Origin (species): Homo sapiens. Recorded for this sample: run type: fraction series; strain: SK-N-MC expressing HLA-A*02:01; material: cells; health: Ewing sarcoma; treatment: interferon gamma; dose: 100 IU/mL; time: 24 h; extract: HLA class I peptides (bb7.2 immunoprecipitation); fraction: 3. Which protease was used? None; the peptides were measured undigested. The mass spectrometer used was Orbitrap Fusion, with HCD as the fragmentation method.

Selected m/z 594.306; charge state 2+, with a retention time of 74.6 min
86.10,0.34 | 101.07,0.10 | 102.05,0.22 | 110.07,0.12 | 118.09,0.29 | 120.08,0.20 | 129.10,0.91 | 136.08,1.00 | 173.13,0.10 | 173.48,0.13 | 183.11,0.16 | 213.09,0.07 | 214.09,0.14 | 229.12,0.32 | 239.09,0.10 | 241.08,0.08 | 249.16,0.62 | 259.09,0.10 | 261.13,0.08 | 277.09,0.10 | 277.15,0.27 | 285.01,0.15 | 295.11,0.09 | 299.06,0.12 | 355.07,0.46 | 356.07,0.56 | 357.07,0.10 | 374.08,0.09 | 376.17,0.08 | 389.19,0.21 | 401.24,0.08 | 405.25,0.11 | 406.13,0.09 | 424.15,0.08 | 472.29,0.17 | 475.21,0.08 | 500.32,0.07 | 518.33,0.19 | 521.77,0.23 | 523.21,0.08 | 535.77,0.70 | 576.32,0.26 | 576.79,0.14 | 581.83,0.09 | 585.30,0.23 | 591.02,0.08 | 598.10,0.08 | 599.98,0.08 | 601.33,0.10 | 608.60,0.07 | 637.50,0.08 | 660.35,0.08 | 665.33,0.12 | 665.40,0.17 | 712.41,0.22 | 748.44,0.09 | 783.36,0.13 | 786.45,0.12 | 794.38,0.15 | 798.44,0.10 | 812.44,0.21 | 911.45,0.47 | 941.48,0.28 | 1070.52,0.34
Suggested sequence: YLKIFM[Oxidation]EEV
Assignment confidence: 99%
Formula: C56H86N10O16S
Intensity explained: 54%
Bond coverage: 7 of 8
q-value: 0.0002
Observed mass: 1186.597 Da
Residues the ladder does not order: Y1-L2
Fragment matches:
86.10,0.34 imm L/I | 101.07,0.10 ? | 102.05,0.22 imm E | 110.07,0.12 ? | 118.09,0.29 y1+ | 120.08,0.20 imm F | 129.10,0.91 ? | 136.08,1.00 imm Y | 173.13,0.10 ? | 173.48,0.13 ? | 183.11,0.16 ? | 213.09,0.07 ? | 214.09,0.14 ? | 229.12,0.32 y2-H2O+ | 239.09,0.10 ? | 241.08,0.08 internal-EE-H2O | 249.16,0.62 a2+ | 259.09,0.10 internal-EE | 261.13,0.08 ? | 277.09,0.10 internal-M[Oxidation]E | 277.15,0.27 b2+ | 285.01,0.15 ? | 295.11,0.09 internal-FM[Oxidation] | 299.06,0.12 ? | 355.07,0.46 ? | 356.07,0.56 ? | 357.07,0.10 ? | 374.08,0.09 ? | 376.17,0.08 y3+ | 389.19,0.21 ? | 401.24,0.08 ? | 405.25,0.11 b3+ | 406.13,0.09 internal-M[Oxidation]EE | 424.15,0.08 internal-FM[Oxidation]E | 472.29,0.17 ? | 475.21,0.08 ? | 500.32,0.07 b4-H2O+ | 518.33,0.19 b4+ | 521.77,0.23 ? | 523.21,0.08 y4+ | 535.77,0.70 b8++ | 576.32,0.26 ? | 576.79,0.14 ? | 581.83,0.09 ? | 585.30,0.23 parent-H2O++ | 591.02,0.08 ? | 598.10,0.08 ? | 599.98,0.08 ? | 601.33,0.10 ? | 608.60,0.07 ? | 637.50,0.08 ? | 660.35,0.08 ? | 665.33,0.12 ? | 665.40,0.17 b5+ | 712.41,0.22 ? | 748.44,0.09 b6-CH4SO+ | 783.36,0.13 y6+ | 786.45,0.12 ? | 794.38,0.15 ? | 798.44,0.10 ? | 812.44,0.21 b6+ | 911.45,0.47 y7+ | 941.48,0.28 b7+ | 1070.52,0.34 b8+
Probably co-isolated: M[Oxidation]LQPLLDNQV (2+, m/z 593.81): b2+ 261.13, b3+ 389.19, y4+ 475.21, b6+ 712.41, y7+ 798.44